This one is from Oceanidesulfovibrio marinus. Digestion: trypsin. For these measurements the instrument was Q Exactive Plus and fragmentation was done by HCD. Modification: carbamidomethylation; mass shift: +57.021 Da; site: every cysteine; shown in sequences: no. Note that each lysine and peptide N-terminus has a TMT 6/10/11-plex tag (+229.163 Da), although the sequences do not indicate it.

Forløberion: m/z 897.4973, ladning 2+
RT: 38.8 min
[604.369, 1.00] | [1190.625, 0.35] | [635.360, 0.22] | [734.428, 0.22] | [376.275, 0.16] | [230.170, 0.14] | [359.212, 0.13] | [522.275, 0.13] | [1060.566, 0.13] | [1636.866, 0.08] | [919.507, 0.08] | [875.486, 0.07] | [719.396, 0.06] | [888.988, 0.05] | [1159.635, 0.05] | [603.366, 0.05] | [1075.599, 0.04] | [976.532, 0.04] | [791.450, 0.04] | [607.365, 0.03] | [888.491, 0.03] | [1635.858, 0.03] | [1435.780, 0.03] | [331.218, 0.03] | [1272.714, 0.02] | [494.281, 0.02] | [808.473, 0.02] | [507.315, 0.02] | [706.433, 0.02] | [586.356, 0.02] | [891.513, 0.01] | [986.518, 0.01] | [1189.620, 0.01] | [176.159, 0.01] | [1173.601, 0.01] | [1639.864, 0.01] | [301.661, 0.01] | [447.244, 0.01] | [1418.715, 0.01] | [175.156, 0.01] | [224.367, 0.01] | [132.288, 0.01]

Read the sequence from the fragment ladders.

The precursor's neutral mass is 1792.980 Da, given m/z 897.4973 and charge 2+.

y fragments, read from the C-terminus, starting with one water and one proton (19.018):
y1 376.275: +357.257 = K(+229.16)
y2 507.315: +131.040 = M
y3 604.369: +97.054 = P
y4 719.396: +115.027 = D
y? 875.486: +156.090 = possibly R, or G + V (order not shown)
y? 1060.566: +185.080 = possibly A + N, or G + Q (order not shown)
y? 1159.635: +99.069 = V
y? 1272.714: +113.079 = L/I
y? 1435.780: +163.066 = Y
How far from the last y ion to MH+? 358.21 = E with the terminal +229.16

Reading from the N-terminal end, the b series starts at a proton (1.007):
b1 359.212: +358.205 = E with the terminal +229.16
b2 522.275: +163.063 = Y
b3 635.360: +113.085 = L/I
b4 734.428: +99.068 = V
b5 791.450: +57.022 = G
b6 919.507: +128.057 = Q
b7 976.532: +57.025 = G
b8 1075.599: +99.067 = V
b9 1190.625: +115.026 = D
b11 1418.715: +228.090 = possibly M + P, or N + N (order not shown)
The gap from the last b ion to the whole peptide (MH+, less water) is 357.26, which corresponds to K(+229.16)

This spectrum was matched to EYLVGQGVDPMK, which has a computed mass of 1792.980 Da. Caveat: nothing in these steps tells L from I.

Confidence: 99%
Matched peaks:
230.170 tag ion
331.218 a1+
359.212 b1+
376.275 y1+
494.281 a2+
507.315 y2+
522.275 b2+
586.356 y3-H2O+
604.369 y3+
607.365 a3+
635.360 b3+
706.433 a4+
719.396 y4+
734.428 b4+
791.450 b5+
875.486 y6+
888.491 precursor-H2O++
888.988 precursor-NH3++
891.513 a6+
919.507 b6+
976.532 b7+
986.518 y7-NH3+
1060.566 y8+
1075.599 b8+
1159.635 y9+
1173.601 b9-NH3+
1190.625 b9+
1272.714 y10+
1418.715 b11+
1435.780 y11+